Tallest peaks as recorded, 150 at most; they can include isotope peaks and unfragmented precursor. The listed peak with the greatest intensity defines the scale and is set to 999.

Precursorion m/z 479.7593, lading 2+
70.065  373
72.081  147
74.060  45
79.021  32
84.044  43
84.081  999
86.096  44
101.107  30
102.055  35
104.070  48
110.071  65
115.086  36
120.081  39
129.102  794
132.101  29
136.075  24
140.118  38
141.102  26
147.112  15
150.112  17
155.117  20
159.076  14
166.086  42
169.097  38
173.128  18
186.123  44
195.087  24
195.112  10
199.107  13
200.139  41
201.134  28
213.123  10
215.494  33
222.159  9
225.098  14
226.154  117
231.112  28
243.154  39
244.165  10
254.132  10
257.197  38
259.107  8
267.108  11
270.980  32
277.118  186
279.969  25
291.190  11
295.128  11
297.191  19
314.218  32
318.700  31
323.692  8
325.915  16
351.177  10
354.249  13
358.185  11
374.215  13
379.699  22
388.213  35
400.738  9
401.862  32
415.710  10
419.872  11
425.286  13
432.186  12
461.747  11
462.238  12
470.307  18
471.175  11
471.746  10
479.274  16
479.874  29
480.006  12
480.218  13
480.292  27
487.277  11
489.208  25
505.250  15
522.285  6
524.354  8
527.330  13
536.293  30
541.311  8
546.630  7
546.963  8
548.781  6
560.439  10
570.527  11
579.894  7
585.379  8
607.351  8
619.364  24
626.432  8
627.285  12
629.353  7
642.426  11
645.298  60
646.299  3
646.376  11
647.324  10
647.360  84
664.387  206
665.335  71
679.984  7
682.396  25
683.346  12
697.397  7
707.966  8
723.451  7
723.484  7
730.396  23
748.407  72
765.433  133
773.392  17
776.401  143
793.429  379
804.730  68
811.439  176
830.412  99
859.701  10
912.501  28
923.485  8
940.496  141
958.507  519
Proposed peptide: KGKGVGHEF [0.99]
Modified residues: none; Formula: C43H67N13O12; Theoretical neutral mass: 957.5032 Da; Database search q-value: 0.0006; Organism: Homo sapiens; Residues the ladder does not order: G4-V5
Peak assignments: 166.086 y1, 295.128 y2, 432.186 y3, 489.208 y4, 645.298 y6, 773.392 y7, 830.412 y8, 415.710 y8++, 186.123 b2, 314.218 b3, 470.307 b5, 527.330 b6, 664.387 b7, 793.429 b8, 277.118 y2-H2O, 627.285 y6-H2O, 169.097 b2-NH3, 297.191 b3-NH3, 646.376 b7-H2O, 647.360 b7-NH3, 323.692 b7-H2O++, 776.401 b8-NH3, 388.213 b8-H2O++, 101.107 a1, 765.433 a8, 958.507 precursor, 351.177 internal-GVGH, 72.081 imm. V, 84.044 imm. E-H2O, 84.081 imm. K-NH3, 102.055 imm. E, 110.071 imm. H, 120.081 imm. F, 646.299 y6 isotope

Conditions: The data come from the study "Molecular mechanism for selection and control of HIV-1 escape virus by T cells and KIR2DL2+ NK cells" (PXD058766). Organisms in this study: Homo sapiens and Human immunodeficiency virus 1. Sample conditions: strain: CD4.221-C*12:02; material: B lymphoblastoid cells; treatment: HIV-1 NL4-3 infection; genotype: virus wild type; time: 3 days post infection; extract: HLA class I peptides (W6/32 immunoprecipitation); fraction: odd fraction pool. The peptides were not produced by a protease digestion step. The instrument was Q Exactive HF.